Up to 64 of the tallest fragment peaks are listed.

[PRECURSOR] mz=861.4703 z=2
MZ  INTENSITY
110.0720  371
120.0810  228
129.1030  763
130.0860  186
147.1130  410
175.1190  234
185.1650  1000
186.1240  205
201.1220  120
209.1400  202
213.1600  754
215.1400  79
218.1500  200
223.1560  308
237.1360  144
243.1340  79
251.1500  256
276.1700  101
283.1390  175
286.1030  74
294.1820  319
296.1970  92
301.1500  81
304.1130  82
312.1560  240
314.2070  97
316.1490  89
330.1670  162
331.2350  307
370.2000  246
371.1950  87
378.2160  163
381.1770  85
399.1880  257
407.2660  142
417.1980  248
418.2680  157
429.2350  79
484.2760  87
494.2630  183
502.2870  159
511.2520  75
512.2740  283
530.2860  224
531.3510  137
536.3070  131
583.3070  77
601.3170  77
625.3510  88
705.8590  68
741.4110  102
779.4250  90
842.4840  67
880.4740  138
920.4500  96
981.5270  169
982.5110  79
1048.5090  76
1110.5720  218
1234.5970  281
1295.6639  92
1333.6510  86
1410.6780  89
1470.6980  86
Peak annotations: 185.17 a2 | 129.10 y1-H2O | 213.16 b2 | 147.11 y1 | 294.18 y2 | 120.08 imm F | 1110.57 y10 | 130.09 y1-NH3 | 981.53 y9 | 407.27 y3 | 880.47 y8 | 536.31 y4 | 741.41 b7 | 276.17 y2-H2O | 779.43 y7 | 316.15 internal SVE | 484.28 b5 | 301.15 internal DGK | 429.24 internal SVEL | 982.51 b10-H2O | 705.86 y13 2+
Best hit: VIVDGKETTGSVELFK
How sure: high, 99%
Other candidates: none close
Mods: none
Molecular formula: C77H128N18O26
Monoisotopic mass: 1720.9247 Da
Precursor error: +0.8 ppm
Share of listed intensity explained: 43%
Protein: Argininosuccinate synthase (arg-1, V5IPG7)
Protein positions: 236-251
Residues the ladder does not order: V1-I2, D4-G5, G10-V12

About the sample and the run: The sample material stems from Neurospora crassa. Recorded for this sample: strain: FGSC 2489; genotype: wild type; medium: Vogel's salts, pre-grown on 2% sucrose; treatment: D-galacturonic acid + L-rhamnose; dose: 1 mM each; time: 2 minute. Proteins were digested with trypsin. The peptides were measured on Q Exactive.